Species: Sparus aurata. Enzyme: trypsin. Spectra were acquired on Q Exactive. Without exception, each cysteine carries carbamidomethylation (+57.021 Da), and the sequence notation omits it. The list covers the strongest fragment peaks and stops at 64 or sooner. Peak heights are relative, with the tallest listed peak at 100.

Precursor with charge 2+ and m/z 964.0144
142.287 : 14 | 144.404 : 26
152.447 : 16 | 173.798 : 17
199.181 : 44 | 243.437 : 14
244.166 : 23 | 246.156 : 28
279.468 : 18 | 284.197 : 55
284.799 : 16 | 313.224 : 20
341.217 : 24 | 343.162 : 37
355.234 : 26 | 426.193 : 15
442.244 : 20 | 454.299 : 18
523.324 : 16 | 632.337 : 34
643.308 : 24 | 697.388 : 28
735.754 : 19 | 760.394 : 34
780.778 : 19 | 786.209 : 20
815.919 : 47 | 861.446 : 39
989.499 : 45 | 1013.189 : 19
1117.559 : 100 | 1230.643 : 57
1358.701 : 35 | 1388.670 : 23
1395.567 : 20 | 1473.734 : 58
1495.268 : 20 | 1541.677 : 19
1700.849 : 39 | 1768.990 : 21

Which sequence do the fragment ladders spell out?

The precursor ion (m/z 964.0144, charge 2+) has a neutral mass of 1926.014 Da.

y series, read from the C-terminus, beginning at water plus a proton (19.018):
y2 246.156: +227.138 = a gap, perhaps A + R, or L/I + N, or Q + V
y(n) 632.337: +386.181 = an unread stretch
y(n) 760.394: +128.057 = Q
y(n) 861.446: +101.052 = T
y(n) 989.499: +128.053 = Q
y(n) 1117.559: +128.060 = Q
y(n) 1230.643: +113.084 = L/I
y(n) 1358.701: +128.058 = Q
y(n) 1473.734: +115.033 = D
y(n) 1700.849: +227.115 = a gap, perhaps L/I + N, or Q + V
End of the y ladder to MH+: 226.17 = maybe L/I + L/I

b ions: N-terminus first, starting mass one proton (1.007):
b(n) 284.197: +283.190 = an unread stretch
b(n) 355.234: +71.037 = A
b(n) 454.299: +99.065 = V
b(n) 697.388: +243.089 = a gap, perhaps D + Q, or E + N, or G + W

From b 284.197, y 1700.849 and the neutral mass: 57.02 = G

Combined: [226.17]GAVDQLQQTQ[386.181][227.138]. These steps give only the mass of each gap. Read L as L or I.

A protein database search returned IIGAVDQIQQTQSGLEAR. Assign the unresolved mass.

- II: calculated 226.168, observed 226.17
- SGLE: calculated 386.180, observed 386.181
- AR: calculated 227.138, observed 227.138
Peptide mass: 1926.017 Da (calculated).

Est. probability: 0.99
Annotated peaks:
ion	m/z
y10	1117.559
y13	1473.734
y11	1230.643
b3	284.197
y9	989.499
a2	199.181
y8	861.446
y16	1700.849
int. VDQ	343.162
y12	1358.701
y7	760.394
y6	632.337
b7	697.388
y2	246.156
b4	355.234
int. IGAV	341.217
b5	454.299